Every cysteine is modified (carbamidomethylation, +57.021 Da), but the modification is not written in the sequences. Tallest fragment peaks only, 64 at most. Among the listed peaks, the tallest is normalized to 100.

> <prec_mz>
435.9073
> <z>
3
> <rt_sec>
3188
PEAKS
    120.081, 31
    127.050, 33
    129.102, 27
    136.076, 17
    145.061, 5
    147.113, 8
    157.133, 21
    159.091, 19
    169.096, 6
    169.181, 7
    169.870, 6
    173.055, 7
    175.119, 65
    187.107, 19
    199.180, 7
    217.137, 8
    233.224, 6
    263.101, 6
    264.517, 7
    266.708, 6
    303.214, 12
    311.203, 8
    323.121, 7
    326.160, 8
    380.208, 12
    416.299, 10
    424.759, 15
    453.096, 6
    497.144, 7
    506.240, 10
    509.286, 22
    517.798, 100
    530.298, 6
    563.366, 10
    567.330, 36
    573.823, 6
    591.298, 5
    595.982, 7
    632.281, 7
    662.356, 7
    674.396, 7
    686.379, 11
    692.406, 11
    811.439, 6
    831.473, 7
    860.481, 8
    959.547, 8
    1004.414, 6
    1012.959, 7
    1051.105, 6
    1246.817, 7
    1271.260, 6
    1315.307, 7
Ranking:
1) GDVWREFIKR: confident, 99%
Modified residues: none | Chemical formula: C60H92N18O15 | Theoretical neutral mass: 1304.6990 Da | Matched intensity: 49% | Cleavages seen: 8 of 9 | Protein: Long-chain fatty acid transport protein 2 (Slc27a2, O35488) | Residues: 343-352 | Measured neutral mass: 1304.700 Da | Residues whose order the peaks leave open: G1-D2
Fragment annotation: F immonium (120.081), a2 (145.061), W immonium (159.091), b2 (173.055), y1 (175.119), y2 (303.214), y3 (416.299), y6^2+ (424.759), y7-NH3^2+ (509.286), y7^2+ (517.798), y4 (563.366), y8^2+ (567.330), y5-H2O (674.396), y5 (692.406)

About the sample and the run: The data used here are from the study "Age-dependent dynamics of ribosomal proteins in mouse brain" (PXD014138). Taxonomy: Mus musculus. The peptides result from digestion with trypsin. Acquisition was done on Orbitrap Fusion.